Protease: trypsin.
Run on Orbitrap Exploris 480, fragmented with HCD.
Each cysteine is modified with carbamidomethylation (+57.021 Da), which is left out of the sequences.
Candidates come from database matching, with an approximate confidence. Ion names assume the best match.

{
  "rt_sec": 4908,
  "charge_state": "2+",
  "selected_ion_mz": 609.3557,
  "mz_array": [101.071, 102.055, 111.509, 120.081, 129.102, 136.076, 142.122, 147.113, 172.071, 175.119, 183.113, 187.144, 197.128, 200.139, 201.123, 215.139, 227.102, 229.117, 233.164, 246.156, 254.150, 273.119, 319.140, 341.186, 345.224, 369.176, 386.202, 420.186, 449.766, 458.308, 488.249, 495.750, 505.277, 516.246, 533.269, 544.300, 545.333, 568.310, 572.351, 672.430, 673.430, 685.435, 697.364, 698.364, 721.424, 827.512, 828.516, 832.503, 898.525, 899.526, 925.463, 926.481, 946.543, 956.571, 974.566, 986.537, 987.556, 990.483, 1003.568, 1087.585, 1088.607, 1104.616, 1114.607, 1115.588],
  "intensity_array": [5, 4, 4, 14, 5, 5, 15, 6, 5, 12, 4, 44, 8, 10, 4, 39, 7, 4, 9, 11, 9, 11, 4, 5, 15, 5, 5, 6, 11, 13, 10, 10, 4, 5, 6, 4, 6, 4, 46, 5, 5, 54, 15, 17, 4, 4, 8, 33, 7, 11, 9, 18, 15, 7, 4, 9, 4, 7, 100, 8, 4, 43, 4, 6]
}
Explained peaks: F immonium 120.08, internal GN 172.07, y1+ 175.12, a2+ 187.14, b2-H2O+ 197.13, b2+ 215.14, y2+ 246.16, b3-H2O+ 254.15, internal TGN 273.12, internal GNF 319.14, y3+ 345.22, b4-NH3+ 369.18, b4+ 386.20, internal TGNF 420.19, y4+ 458.31, a5+ 505.28, b5-NH3+ 516.25, b5+ 533.27, y10-NH3++ 544.30, y5+ 572.35, y6+ 685.44, y7+ 832.50, y8+ 946.54, y9-NH3+ 986.54, y9+ 1003.57, y10-NH3+ 1087.59, y10+ 1104.62
Proposed peptide: ITGNFLNIVAR
ID confidence: 99%
Molecular formula: C55H92N16O15 | Monoisotopic mass: 1216.6928 Da | Matched intensity: 67% | Protein: Cell division protein FtsA (ftsA, A0A139KTW5) | Protein positions: 151-161 | Residues whose order the peaks leave open: none